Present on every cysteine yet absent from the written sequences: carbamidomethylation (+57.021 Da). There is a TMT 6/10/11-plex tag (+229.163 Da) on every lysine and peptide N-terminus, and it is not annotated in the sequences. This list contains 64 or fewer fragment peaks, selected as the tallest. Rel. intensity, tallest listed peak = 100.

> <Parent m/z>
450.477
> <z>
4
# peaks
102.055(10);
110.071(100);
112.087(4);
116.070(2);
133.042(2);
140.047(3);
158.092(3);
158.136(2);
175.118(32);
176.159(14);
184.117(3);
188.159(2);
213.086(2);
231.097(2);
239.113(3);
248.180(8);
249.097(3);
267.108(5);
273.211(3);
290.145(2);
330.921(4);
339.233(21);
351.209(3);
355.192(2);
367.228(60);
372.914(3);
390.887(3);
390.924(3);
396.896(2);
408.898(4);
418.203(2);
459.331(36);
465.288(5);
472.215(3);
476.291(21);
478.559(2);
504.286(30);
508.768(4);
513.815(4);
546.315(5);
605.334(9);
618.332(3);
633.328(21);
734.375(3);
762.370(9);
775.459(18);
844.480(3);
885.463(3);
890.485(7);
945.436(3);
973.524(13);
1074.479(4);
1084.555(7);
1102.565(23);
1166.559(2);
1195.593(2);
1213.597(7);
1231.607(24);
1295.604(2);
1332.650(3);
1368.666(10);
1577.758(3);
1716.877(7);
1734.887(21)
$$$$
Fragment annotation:
y1 +R	175.118
y2 +D	290.145
y3 +Q	418.203
y4 +K	775.459
y5 +D	890.485
y7 +EM(ox)	1166.559
y8 +E	1295.604
b1 +H	367.228
b1 2+	184.117
b2 +H	504.286
b3 +E	633.328
b4 +E	762.370
y1-NH3	158.092
y6-CH4SO	973.524
y7-CH4SO	1102.565
y8-CH4SO	1231.607
y9-CH4SO	1368.666
a1	339.233
a2	476.291
a3	605.334
a4	734.375
internal-HE-CO	239.113
internal-HE-H2O	249.097
internal-HE	267.108
immonium E	102.055
immonium H	110.071
immonium R-NH3	112.087
Peptide: HHEEM(ox)DKQDR (prob. 99%)
Modified residues: oxidation on M5; Formula: C68[13C]8H121N21[15N]2O25S; Explained intensity: 70%; Source protein: EF-hand domain-containing protein (NEMVEDRAFT_v1g98857, A7RZI2); Position in protein: 148-157; Species: Nematostella vectensis; Stretches of unproven order: none

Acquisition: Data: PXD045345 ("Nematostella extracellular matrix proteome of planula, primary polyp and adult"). Species of origin: Nematostella vectensis. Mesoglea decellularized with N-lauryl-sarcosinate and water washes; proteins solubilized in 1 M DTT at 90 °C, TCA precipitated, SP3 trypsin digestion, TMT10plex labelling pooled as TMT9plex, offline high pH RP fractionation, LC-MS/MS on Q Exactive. Experimental condition: material: decellularized mesoglea (extracellular matrix). Proteins were digested with trypsin. Acquisition was done on Q Exactive.